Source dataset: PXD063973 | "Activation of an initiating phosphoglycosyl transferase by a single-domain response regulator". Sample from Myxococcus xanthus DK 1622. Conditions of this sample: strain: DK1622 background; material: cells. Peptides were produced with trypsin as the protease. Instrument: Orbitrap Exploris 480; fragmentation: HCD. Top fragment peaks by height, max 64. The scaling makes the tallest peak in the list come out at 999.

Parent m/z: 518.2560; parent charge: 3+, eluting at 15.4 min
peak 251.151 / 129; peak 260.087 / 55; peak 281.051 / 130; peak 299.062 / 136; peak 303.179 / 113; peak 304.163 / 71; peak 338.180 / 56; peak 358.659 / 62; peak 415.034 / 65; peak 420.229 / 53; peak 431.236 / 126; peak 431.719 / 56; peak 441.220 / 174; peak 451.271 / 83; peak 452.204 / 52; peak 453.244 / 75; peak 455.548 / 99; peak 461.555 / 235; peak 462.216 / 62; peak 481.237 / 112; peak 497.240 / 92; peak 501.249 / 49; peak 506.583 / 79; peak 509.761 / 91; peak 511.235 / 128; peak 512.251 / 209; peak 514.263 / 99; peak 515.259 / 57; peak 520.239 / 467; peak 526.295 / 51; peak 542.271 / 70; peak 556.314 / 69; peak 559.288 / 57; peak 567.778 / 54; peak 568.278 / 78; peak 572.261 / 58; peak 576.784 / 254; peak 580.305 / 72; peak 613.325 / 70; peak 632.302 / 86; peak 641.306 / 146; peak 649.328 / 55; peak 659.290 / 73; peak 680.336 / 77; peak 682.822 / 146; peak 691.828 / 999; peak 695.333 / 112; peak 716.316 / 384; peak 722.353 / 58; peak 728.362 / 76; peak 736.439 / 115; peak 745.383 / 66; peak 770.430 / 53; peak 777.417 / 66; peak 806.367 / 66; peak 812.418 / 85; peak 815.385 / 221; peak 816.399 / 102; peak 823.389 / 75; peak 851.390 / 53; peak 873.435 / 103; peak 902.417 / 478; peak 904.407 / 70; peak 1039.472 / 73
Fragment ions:
304.163 y2 +ER
441.220 y3 +H
572.261 y4 +M
659.290 y5 +S
716.316 y6 +G
358.659 y6(2+)
815.385 y7 +V
902.417 y8 +S
1039.472 y9 +H
520.239 y9(2+)
576.784 y10(2+) +L
641.306 y11(2+) +E
691.828 y12(2+) +T
461.555 y12(3+)
511.235 y9-H2O(2+)
567.778 y10-H2O(2+)
632.302 y11-H2O(2+)
682.822 y12-H2O(2+)
512.251 p-H2O(3+)
251.151 internal LH
338.180 internal LHS
Top hit: GLTELHSVGSMHER
Estimated probability: 99%
Molecular formula: C64H105N21O22S
Precursor mass error: -0.1 ppm
Intensity explained: 57%
Bond coverage: 11 of 13
Protein: Cytokinin riboside 5'-monophosphate phosphoribohydrolase (MXAN_4631, Q1D3H6)
Position in protein: 79-92
Order taken from the database: G1-L2, E13-R14